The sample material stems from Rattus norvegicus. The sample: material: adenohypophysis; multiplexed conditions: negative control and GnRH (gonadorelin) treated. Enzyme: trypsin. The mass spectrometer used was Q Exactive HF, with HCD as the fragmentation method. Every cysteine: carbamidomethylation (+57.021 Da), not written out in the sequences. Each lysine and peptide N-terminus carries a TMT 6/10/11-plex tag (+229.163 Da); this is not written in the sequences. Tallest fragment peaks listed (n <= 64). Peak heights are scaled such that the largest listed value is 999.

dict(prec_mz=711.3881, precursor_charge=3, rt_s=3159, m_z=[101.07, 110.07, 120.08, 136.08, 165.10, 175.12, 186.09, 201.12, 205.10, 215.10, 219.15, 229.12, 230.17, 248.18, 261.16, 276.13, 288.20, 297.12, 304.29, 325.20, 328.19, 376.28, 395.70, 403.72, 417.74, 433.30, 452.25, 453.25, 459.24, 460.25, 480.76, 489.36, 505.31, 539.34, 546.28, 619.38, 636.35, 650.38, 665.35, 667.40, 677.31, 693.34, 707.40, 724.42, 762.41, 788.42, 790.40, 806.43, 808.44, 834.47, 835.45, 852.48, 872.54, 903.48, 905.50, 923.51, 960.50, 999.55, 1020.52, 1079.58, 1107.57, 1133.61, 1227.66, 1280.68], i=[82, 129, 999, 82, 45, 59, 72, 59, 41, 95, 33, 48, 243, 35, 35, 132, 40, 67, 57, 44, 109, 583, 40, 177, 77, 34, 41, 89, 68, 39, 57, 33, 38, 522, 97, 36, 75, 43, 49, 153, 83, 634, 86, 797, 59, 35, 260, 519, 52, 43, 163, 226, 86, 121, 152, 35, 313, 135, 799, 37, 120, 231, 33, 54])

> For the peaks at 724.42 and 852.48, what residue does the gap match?
The observed gap, 128.06, agrees with the residue mass of glutamine (Q), 128.06.

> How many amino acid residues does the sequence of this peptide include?
Number of residues: 14.

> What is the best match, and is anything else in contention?
NDSFIVDLFQGQYK, probability 0.99

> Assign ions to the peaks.
101.07 (Imm-Q), 120.08 (Imm-F), 136.08 (Imm-Y), 186.09 (int(QG)), 201.12 (int(DL-CO)), 215.10 (int(VD)), 229.12 (int(DL)), 230.17 (cleaved tag), 261.16 (int(FI)), 276.13 (int(FQ)), 328.19 (int(IVD)), 376.28 (y1+), 459.24 (b2+), 539.34 (y2+), 546.28 (b3+), 665.35 (a4+), 667.40 (y3+), 693.34 (b4+), 707.40 (y4-NH3+), 724.42 (y4+), 788.42 (b5-H2O+), 806.43 (b5+), 835.45 (y5-NH3+), 852.48 (y5+), 905.50 (b6+), 999.55 (y6+), 1020.52 (b7+), 1133.61 (b8+), 1227.66 (y8+), 1280.68 (b9+)

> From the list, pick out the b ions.
b2, b3, b4, b5, b6, b7, b8 and b9.

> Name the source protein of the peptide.
Ubiquitin carboxyl-terminal hydrolase 19 (Usp19, Q6J1Y9), residues 677 to 690.

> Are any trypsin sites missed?
No missed cleavages.